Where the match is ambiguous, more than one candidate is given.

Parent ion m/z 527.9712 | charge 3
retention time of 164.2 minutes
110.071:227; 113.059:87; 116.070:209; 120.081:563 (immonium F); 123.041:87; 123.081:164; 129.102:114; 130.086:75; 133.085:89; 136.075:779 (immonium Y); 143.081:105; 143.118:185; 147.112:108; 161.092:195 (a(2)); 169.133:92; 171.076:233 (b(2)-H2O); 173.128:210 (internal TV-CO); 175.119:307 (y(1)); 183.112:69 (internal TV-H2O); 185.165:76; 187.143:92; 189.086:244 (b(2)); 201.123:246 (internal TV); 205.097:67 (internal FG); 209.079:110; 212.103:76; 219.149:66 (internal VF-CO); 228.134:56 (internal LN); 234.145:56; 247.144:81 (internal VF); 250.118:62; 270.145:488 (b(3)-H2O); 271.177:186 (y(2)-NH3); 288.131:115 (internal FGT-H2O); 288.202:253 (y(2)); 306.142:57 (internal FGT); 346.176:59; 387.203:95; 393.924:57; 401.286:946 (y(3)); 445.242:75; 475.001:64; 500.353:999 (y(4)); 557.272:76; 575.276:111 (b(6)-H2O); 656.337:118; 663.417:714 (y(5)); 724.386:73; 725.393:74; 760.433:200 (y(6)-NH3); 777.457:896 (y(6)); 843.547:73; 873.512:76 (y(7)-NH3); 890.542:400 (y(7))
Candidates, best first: {"STVFGTVLNYVILR": "99%"}
Modified residues: none | Share of listed intensity explained: 75% | Bonds covered: 8 of 13 | From protein: Lanosterol synthase ERG7 (ERG7, P38604) | Protein positions: 151-164 | Neutral mass: 1580.892 Da | Order not shown by the fragments: S1-T2, V3-V7

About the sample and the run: Source organism: Saccharomyces cerevisiae. Sample conditions: material: whole cell lysate, affinity pulldown eluate; medium: YPD; time: mid-exponential phase. Digestion was done with trypsin. Measured on Q Exactive.